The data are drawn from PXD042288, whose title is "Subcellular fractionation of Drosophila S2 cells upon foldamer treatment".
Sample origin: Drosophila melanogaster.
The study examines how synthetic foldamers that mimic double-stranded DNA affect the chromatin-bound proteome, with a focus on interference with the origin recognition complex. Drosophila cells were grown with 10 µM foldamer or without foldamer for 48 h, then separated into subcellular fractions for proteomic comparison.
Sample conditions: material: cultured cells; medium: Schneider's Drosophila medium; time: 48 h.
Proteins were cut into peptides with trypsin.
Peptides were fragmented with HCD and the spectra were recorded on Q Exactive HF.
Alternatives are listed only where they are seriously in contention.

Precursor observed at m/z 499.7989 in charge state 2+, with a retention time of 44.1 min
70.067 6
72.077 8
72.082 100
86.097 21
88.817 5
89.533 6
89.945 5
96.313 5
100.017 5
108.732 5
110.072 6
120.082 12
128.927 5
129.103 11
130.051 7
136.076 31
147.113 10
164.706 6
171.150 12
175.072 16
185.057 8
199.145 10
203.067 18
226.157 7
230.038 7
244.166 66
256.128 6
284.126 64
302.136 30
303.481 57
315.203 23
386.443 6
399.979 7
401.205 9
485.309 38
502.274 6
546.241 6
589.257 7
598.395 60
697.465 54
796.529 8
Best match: DSVVIGLAPK
Match confidence: 99%
PTMs: none
Monoisotopic mass: 997.5808 Da
Mass error: +2.5 ppm
Share of listed intensity explained: 73%
Protein match: Haloacid dehalogenase-like hydrolase domain-containing protein 2 (15010468, Q9VLM9)
Protein's organism: Drosophila melanogaster
Order taken from the database: D1-S2, G6-L7
Ions assigned: imm(P) (70.067), imm(V) (72.082), imm(L/I) (86.097), y1-H2O (129.103), y1 (147.113), VV-CO internal (171.150), a2 (175.072), b2-H2O (185.057), VV internal (199.145), b2 (203.067), y2-H2O (226.157), y2 (244.166), b3-H2O (284.126), b3 (302.136), y3 (315.203), b4 (401.205), y5 (485.309), y6 (598.395), y7 (697.465), y8 (796.529)